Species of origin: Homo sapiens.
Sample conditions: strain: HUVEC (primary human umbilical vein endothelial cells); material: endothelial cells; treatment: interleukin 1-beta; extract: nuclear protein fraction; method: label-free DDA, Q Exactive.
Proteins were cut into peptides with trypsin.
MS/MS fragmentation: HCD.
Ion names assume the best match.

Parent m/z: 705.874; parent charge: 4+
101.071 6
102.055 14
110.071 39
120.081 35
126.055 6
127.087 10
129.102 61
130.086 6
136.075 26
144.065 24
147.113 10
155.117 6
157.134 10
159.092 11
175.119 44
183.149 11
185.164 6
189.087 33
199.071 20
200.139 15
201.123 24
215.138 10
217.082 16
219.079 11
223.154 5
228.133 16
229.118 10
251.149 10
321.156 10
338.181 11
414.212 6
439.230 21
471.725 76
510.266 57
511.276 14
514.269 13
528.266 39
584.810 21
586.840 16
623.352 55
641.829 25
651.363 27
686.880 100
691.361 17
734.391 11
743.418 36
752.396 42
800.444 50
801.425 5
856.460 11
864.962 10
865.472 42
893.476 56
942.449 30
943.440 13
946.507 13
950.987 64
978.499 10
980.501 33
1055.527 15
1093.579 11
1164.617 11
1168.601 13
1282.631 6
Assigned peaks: y1 +R (175.119) | y2 +Y (338.181) | y3 +T (439.230) | y4 +A (510.266) | y5 +I (623.352) | y6 +E (752.396) | y7 +I (865.472) | y8 +D (980.501) | y9 +L (1093.579) | y10 +A (1164.617) | b2 +HL (251.149) | b6++ (414.212) | b7 +D (942.449) | b7++ (471.725) | b8 +L (1055.527) | b8++ (528.266) | b9 +L (1168.601) | b9++ (584.810) | b10 +N (1282.631) | b10++ (641.829) | b11++ +V (691.361) | b16++ (978.499) | y2-NH3 (321.156) | y6-H2O (734.391) | a2 (223.154) | internal-LN-CO (200.139) | internal-DL-CO (201.123) | internal-M[Oxidation]A (219.079) | internal-LN (228.133) | internal-DL (229.118) | Q immonium (101.071) | E immonium (102.055) | H immonium (110.071) | Y immonium (136.075)
Peptide: HLREYQDLLNVKM[Oxidation]ALDIEIATYR
Match confidence: 99%
Alternative assignments: none in contention
Theoretical neutral mass: 2819.4640 Da; Bond coverage: 17 of 22; Source protein: Vimentin (VIM, P08670); Location: 379-401; Taxon: Homo sapiens; Stretches of unproven order: H1-L2, R3-Q6, K12-M13